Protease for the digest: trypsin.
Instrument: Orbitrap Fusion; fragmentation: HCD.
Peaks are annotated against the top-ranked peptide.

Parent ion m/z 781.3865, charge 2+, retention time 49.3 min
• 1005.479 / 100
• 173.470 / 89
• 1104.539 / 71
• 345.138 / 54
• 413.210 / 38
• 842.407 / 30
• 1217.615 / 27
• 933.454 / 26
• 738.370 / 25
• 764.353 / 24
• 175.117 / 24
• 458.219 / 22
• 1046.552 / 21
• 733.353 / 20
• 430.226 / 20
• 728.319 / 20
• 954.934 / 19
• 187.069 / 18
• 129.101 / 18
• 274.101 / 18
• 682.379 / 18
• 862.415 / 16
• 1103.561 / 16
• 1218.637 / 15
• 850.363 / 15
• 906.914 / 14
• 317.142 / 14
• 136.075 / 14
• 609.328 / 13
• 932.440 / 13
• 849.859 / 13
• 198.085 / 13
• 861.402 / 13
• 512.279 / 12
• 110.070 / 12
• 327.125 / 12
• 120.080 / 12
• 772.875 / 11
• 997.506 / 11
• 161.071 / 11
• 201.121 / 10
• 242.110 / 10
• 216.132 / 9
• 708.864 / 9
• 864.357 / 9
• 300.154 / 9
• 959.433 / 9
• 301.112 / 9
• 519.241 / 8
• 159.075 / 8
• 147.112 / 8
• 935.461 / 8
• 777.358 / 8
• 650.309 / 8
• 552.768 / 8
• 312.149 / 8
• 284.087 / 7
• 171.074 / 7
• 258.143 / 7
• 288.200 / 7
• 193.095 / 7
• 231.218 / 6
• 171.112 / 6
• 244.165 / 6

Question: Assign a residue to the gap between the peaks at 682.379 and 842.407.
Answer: Difference 160.028, in line with cysteine (C) with carbamidomethylation (residue mass 160.031).

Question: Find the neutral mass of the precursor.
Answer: Multiplying (m/z − 1.00728) by 2 gives a neutral mass of 1560.758 Da.

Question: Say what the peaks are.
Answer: {"147.112": "y1", "413.210": "y3", "512.279": "y4", "682.379": "y6", "842.407": "y7", "1005.479": "y8", "1104.539": "y9", "552.768": "y9 2+", "1217.615": "y10", "609.328": "y10 2+", "159.075": "b2", "345.138": "b4", "458.219": "b5", "129.101": "y1-H2O", "258.143": "y2-H2O", "198.085": "b3-H2O", "327.125": "b4-H2O", "317.142": "a4", "430.226": "a5", "772.875": "p-NH3 2+", "171.112": "internal GL", "187.069": "internal GE", "274.101": "internal SGE", "300.154": "internal GEI", "110.070": "imm H", "136.075": "imm Y"}

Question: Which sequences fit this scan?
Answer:
#1 ASGEIVYC[Carbamidomethyl]GLVHEK, confident

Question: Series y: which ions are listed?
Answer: y1, y3, y4, y6, y7, y8, y9 and y10.